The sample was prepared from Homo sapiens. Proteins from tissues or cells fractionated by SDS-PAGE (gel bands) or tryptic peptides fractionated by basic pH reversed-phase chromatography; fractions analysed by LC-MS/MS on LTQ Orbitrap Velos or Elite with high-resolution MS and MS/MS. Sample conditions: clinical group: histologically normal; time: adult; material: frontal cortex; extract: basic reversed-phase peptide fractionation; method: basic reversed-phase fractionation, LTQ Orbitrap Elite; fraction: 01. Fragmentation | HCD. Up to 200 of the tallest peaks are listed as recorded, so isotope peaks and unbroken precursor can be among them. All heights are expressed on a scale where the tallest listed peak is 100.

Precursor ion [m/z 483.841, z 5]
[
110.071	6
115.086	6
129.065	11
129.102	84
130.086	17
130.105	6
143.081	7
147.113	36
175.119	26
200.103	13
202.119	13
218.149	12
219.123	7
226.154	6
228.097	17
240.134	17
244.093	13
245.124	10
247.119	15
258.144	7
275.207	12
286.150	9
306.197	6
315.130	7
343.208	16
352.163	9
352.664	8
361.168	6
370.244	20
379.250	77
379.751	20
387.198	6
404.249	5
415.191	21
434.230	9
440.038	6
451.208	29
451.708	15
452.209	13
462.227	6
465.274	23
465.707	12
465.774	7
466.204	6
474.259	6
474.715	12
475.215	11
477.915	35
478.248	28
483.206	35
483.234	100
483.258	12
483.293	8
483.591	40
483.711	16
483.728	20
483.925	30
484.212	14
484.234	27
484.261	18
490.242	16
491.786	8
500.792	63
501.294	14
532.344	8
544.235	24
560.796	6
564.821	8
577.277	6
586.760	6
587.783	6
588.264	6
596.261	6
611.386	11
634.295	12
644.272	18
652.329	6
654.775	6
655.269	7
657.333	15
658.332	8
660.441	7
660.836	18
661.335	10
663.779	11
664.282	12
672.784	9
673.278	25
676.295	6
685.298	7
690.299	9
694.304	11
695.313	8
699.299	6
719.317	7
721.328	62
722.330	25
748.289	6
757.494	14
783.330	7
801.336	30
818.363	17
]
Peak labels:
147.113 → y1
275.207 → y2
404.249 → y3
532.344 → y4
660.441 → y5
757.494 → y6
379.250 → y6++
465.274 → y8++
500.792 → y9++
564.821 → y11++
434.230 → y13+++
286.150 → b2
415.191 → b3
544.235 → b4
673.278 → b5
801.336 → b6
586.760 → b10++
644.272 → b11++
672.784 → b12++
129.102 → y1-H2O
130.086 → y1-NH3
370.244 → y6-H2O++
491.786 → y9-H2O++
655.269 → b5-H2O
783.330 → b6-H2O
663.779 → b12-H2O++
699.299 → b13-H2O++
387.198 → a3
115.086 → internal AA-CO
129.065 → internal GA
143.081 → internal AA
200.103 → internal GAA
226.154 → internal PK
240.134 → internal KE-H2O
244.093 → internal EGG
258.144 → internal KE
315.130 → internal DGAA
483.293 → internal PKKE
611.386 → internal PKKEK
130.105 → y1-H2O isotope
379.751 → y6++ isotope
465.774 → y8++ isotope
501.294 → y9++ isotope
664.282 → b12-H2O++ isotope
Candidates:
- REEEEQKEGGDGAAGDPKKEKK	almost certain
Chemical formula: C98H163N31O40
Monoisotopic mass: 2414.1674 Da
Organism: Homo sapiens
Precursor neutral mass: 2414.169 Da